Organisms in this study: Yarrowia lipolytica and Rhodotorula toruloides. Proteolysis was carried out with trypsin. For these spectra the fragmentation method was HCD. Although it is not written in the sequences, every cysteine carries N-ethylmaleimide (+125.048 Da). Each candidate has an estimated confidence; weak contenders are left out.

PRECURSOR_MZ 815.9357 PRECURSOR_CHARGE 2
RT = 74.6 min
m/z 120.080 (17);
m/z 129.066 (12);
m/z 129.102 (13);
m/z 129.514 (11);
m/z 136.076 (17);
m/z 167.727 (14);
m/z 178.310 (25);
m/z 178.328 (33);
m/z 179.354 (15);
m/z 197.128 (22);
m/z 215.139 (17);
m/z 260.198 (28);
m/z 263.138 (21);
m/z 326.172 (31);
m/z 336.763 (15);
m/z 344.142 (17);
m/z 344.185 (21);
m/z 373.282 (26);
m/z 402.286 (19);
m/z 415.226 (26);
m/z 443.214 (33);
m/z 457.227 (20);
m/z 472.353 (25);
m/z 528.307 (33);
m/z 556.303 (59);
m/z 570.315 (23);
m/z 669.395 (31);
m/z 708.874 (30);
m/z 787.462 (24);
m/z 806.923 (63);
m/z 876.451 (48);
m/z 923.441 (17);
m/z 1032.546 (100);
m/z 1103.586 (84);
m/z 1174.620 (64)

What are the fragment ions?
| m/z | ion |
|---|---|
| 402.286 | y3 +VRK |
| 876.451 | y7 |
| 1032.546 | y9 +GV |
| 1103.586 | y10 +A |
| 1174.620 | y11 +A |
| 708.874 | y13(2+) +EL |
| 215.139 | b2 +LT |
| 344.185 | b3 +E |
| 528.307 | b5 +LA |
| 129.102 | y1-H2O |
| 197.128 | b2-H2O |
| 326.172 | b3-H2O |
| 806.923 | prec-H2O(2+) |
| 129.066 | AG internal |
| 415.226 | TELA internal |

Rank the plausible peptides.
  LTELAAGVTEEDVRK (prob. 0.99)

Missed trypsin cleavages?
Total missed: 1 (after R14).

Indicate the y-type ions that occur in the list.
y3, y7, y9, y10, y11 and y13.